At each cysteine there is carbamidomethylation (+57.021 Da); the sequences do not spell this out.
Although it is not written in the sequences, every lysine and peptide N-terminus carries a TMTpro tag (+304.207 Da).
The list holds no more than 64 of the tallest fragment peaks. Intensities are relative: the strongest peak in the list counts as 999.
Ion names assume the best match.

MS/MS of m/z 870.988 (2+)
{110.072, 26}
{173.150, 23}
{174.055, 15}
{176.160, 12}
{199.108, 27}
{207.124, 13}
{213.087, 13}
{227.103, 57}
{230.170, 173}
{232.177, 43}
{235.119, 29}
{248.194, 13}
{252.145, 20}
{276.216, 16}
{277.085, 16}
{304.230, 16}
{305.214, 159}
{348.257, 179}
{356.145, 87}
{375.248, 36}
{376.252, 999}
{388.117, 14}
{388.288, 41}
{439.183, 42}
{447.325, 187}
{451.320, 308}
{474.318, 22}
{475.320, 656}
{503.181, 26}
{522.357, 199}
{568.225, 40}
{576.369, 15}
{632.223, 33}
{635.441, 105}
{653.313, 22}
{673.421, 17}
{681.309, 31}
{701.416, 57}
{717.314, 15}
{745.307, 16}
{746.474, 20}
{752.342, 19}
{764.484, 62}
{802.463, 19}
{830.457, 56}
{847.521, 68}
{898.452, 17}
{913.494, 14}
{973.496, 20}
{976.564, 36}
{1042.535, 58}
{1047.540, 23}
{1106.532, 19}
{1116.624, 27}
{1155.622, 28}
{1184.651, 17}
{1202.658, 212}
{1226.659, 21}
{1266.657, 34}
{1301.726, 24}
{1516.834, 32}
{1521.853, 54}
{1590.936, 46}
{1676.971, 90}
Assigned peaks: 451.320: y1, 522.357: y2, 635.441: y3, 764.484: y4, 1266.657: y8, 376.252: b1, 475.320: b2, 701.416: b4, 830.457: b5, 1106.532: b7, 746.474: y4-H2O, 847.521: y5-CH4SO, 976.564: y6-CH4SO, 1202.658: y8-CH4SO, 1301.726: y9-CH4SO, 913.494: b6-CH4SO, 1042.535: b7-CH4SO, 1155.622: b8-CH4SO, 1226.659: b9-CH4SO, 348.257: a1, 447.325: a2, 673.421: a4, 802.463: a5, 199.108: int. PE-CO, 227.103: int. PE, 277.085: int. EM[+15.9949], 356.145: int. PEE, 503.181: int. PEEM[+15.9949], 632.223: int. PEEM[+15.9949]E, 745.307: int. PEEM[+15.9949]EL, 305.214: intact tag
Match: AVPEEM[+15.9949]ELAK 99%
Modified residues: oxidation on M6
Chemical formula: C64[13C]14H131N13[15N]4O24S
Calculated monoisotopic mass: 1739.9625 Da
Bond coverage: 8 of 9
Protein match: Dihydropyrimidine dehydrogenase [NADP(+)] (DPYD, Q12882)
Residues: 372-381
Taxon: Homo sapiens
Observed mass: 1739.961 Da

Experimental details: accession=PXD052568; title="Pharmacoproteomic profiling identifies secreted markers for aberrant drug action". In terms of species, the sample is from Homo sapiens. Cleaved with trypsin.